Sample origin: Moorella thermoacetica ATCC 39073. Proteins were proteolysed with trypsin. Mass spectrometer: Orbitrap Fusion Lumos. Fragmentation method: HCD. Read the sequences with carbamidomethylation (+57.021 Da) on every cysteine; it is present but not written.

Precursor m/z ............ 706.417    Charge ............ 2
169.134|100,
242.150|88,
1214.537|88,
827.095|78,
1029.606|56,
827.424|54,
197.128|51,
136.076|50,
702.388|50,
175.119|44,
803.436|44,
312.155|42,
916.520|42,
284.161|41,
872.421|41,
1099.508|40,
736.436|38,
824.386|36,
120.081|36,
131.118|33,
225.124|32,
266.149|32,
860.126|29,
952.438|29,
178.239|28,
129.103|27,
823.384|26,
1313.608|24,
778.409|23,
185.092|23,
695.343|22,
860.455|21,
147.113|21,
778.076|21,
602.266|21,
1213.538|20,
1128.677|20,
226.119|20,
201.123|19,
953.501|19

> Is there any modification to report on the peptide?
Negative.

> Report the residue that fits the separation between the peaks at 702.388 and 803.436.
Spacing 101.048 -> threonine (T), residue mass 101.048.

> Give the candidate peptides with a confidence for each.
VPSVLLTPIMVDK, 99%

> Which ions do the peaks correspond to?
147.113 y1; 702.388 y6; 803.436 y7; 916.520 y8; 1029.606 y9; 1128.677 y10; 197.128 b2; 284.161 b3; 129.103 y1-H2O; 266.149 b3-H2O; 169.134 a2

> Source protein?
D-xylose-binding periplasmic protein (Moth_2022, Q2RGX1), residues 323 to 335.

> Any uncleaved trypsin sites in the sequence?
Zero missed sites.

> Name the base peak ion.
The peak at m/z 169.134 is assigned to a2, which represents the first 2 residues (VP), charge 1+, minus CO.

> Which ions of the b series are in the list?
b2 and b3.